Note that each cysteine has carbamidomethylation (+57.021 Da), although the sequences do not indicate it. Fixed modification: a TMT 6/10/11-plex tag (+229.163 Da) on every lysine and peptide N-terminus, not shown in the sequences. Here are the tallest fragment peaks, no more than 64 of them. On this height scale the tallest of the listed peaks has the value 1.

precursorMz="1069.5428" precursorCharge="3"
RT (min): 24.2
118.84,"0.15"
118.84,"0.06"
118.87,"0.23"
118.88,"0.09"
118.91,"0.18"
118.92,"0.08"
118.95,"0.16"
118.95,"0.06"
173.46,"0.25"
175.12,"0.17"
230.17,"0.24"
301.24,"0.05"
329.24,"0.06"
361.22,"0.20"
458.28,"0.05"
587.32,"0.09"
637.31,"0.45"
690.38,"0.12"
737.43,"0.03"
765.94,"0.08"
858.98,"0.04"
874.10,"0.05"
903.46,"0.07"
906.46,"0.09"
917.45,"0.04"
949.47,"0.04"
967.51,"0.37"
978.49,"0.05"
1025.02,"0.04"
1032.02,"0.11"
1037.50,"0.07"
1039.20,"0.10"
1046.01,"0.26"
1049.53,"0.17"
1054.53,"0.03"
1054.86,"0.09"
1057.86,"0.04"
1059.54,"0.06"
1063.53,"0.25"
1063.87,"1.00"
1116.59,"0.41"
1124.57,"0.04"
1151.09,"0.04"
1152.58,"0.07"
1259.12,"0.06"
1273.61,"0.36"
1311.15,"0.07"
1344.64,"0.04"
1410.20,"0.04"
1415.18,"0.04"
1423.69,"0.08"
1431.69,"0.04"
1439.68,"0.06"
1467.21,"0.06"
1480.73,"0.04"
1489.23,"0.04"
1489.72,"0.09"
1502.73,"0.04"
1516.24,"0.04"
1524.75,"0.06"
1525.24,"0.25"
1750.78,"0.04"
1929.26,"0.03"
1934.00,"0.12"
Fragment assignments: y1 = 175.12; y3 = 361.22; y6 = 690.38; y8 = 906.46; y10 = 1116.59; y11^2 = 737.43; y12^2 = 765.94; y13^2 = 858.98; y15 = 1934.00; y15^2 = 967.51; y16^2 = 1025.02; y19^2 = 1152.58; y21^3 = 874.10; y23^2 = 1439.68; b1 = 329.24; b2 = 458.28; b3 = 587.32; b5 = 903.46; b9 = 1273.61; b9^2 = 637.31; b14^2 = 1046.01; b16^2 = 1151.09; b18^2 = 1259.12; b21^2 = 1423.69; b22^2 = 1467.21; b14-NH3^2 = 1037.50; b21-NH3^2 = 1415.18; a1 = 301.24; parent-H2O^3 = 1063.53; parent-NH3^3 = 1063.87; intact tag = 230.17
Candidate: VEECRGPTDCGWGKPISESLESVR [almost certain]
Molecular formula: C130[13C]8H222N36[15N]2O45S2
Error: +5.1 ppm
Bond coverage: 15 of 23
Protein match: Sperm acrosome membrane-associated protein 1 (SPACA1, Q9HBV2)

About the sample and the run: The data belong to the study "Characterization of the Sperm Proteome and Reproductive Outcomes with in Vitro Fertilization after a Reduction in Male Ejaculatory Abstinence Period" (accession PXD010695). Sampled organism(s): Homo sapiens. The sample: material: sperm from semen; clinical group: normal. Protease for the digest: trypsin. Mass spectrometer Orbitrap Fusion, fragmentation HCD.